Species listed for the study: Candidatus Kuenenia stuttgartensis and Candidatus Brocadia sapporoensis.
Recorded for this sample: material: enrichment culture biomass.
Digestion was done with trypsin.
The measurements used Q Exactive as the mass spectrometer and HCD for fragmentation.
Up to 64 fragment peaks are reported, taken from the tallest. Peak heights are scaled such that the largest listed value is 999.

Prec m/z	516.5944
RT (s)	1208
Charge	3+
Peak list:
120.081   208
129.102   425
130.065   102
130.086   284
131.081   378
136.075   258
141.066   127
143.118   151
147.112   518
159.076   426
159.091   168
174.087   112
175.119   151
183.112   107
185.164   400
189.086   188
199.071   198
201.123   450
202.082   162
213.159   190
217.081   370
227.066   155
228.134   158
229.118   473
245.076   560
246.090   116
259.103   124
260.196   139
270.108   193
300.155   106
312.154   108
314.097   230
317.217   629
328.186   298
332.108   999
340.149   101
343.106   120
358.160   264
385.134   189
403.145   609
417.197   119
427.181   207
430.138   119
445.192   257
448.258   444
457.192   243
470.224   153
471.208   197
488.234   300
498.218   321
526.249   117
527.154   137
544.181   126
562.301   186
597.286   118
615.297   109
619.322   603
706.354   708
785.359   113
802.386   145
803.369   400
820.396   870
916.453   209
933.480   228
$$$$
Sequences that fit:
1. ASEDLVINSGNMGIK: 99%
Elemental formula: C64H110N18O24S | Calculated mass: 1546.7661 Da | Mass error: -3.1 ppm | Precursor neutral mass: 1546.761 Da
Fragment ions: 129.10 [y1-18] | 130.09 [y1-17] | 131.08 [a2] | 141.07 [b2-18] | 147.11 [y1] | 159.08 [b2] | 174.09 [NS-28 internal] | 185.16 [LV-28 internal] | 189.09 [SE-28 internal] | 199.07 [SE-18 internal] | 201.12 [DL-28 internal] | 202.08 [NS internal] | 213.16 [LV internal] | 217.08 [SE internal] | 227.07 [ED-18 internal] | 228.13 [IN internal] | 229.12 [DL internal] | 245.08 [ED internal] | 246.09 [NM internal] | 259.10 [NSG internal] | 260.20 [y2] | 270.11 [b3-18] | 314.10 [SED-18 internal] | 317.22 [y3] | 328.19 [DLV internal] | 332.11 [SED internal] | 340.15 [EDL-18 internal] | 358.16 [EDL internal] | 385.13 [b4-18] | 403.15 [b4] | 445.19 [SEDL internal] | 448.26 [y4] | 498.22 [b5-18] | 562.30 [y5] | 597.29 [b6-18] | 615.30 [b6] | 619.32 [y6] | 706.35 [y7] | 802.39 [y8-18] | 803.37 [y8-17] | 820.40 [y8] | 916.45 [y9-17] | 933.48 [y9]